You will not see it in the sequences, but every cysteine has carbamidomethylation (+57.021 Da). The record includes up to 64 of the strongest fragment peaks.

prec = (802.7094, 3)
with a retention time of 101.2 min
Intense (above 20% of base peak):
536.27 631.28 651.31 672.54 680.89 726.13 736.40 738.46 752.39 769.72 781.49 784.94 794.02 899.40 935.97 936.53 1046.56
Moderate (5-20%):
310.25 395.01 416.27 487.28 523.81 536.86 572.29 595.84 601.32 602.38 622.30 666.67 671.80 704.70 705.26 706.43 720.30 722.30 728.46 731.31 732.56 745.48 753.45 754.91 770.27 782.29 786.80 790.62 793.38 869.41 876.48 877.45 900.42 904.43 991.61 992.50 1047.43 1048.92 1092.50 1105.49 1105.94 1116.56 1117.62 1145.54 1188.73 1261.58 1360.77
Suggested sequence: VPFLDKDM[Oxidation]LDAVM[Oxidation]FTDPEYK (confident)
Modifications: oxidation on M8 and oxidation on M13; Molecular formula: C109H164N22O35S2; Theoretical neutral mass: 2405.1171 Da; Mass error: -4.5 ppm; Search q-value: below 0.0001; From protein: asparagine synthase (glutamine-hydrolyzing) (AB1Y20_021799, A0AB34JMG7); Residues: 445-464; Species: Prymnesium parvum; Order taken from the database: V1-P2, F3-D5, K6-D10, P17-E18, Y19-K20
Matched peaks:
mz,ion
310.25,y2
523.81,y8++
536.27,y4
572.29,b5
595.84,b10++
622.30,b11-H2O++
631.28,b11++
651.31,y5
680.89,b12++
745.48,b13-H2O++
752.39,y6
753.45,y6 isotope
869.41,b15-H2O++
899.40,y7
900.42,y7 isotope
935.97,b16++
1046.56,y8
1047.43,y8 isotope
1048.92,b18++
1105.49,y18++
1145.54,y9
1261.58,b11
1360.77,b12

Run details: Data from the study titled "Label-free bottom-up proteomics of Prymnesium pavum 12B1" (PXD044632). Species sampled: Prymnesium parvum. Sample conditions: strain: 12B1; material: lyophilized cell pellet; extract: tryptic peptides (urea/SDS lysate). The proteins had been digested by trypsin. Mass spectrometer: Orbitrap Fusion. Fragmentation method: CID. The fragment scans are low resolution (about ±0.5 m/z).